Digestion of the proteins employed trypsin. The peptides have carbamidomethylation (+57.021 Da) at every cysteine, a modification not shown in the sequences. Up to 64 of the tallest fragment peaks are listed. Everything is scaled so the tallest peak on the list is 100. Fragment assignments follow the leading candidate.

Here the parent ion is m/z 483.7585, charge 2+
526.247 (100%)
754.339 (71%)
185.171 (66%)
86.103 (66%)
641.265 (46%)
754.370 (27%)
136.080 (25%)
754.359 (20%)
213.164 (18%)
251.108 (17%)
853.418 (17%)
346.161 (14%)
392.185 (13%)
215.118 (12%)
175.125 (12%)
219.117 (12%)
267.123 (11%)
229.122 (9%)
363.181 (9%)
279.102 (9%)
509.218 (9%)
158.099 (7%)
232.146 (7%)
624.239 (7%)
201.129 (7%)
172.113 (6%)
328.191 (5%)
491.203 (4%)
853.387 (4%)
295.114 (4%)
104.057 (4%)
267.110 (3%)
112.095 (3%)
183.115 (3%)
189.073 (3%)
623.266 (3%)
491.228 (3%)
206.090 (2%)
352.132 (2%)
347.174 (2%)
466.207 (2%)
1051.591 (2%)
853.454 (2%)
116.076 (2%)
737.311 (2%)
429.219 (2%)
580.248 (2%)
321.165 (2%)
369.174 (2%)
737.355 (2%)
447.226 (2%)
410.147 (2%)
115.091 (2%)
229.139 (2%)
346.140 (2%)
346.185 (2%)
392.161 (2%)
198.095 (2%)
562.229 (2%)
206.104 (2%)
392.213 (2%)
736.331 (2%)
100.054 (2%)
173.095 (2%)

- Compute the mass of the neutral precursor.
  965.502 Da, the result of (m/z minus 1.00728) times 2.

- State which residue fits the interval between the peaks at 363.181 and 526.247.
  The step is 163.066; tyrosine (Y) has residue mass 163.063 and matches it.

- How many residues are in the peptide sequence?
  Length: 8 residues.

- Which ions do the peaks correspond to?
  175.125 y1 +R, 232.146 y2 +G, 363.181 y3 +M, 526.247 y4 +Y, 641.265 y5 +D, 754.359 y6 +L, 853.418 y7 +V, 213.164 b2 +IV, 215.118 y2-NH3, 346.161 y3-NH3, 509.218 y4-NH3, 623.266 y5-H2O, 624.239 y5-NH3, 736.331 y6-H2O, 737.311 y6-NH3, 369.174 y6-NH3²⁺, 185.171 a2, 189.073 int MG, 229.122 int LD, 251.108 int DY-CO, 279.102 int DY, 295.114 int YM, 328.191 int VLD, 352.132 int YMG, 392.185 int LDY

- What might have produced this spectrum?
  IVLDYMGR
Confidence: almost certain, 99%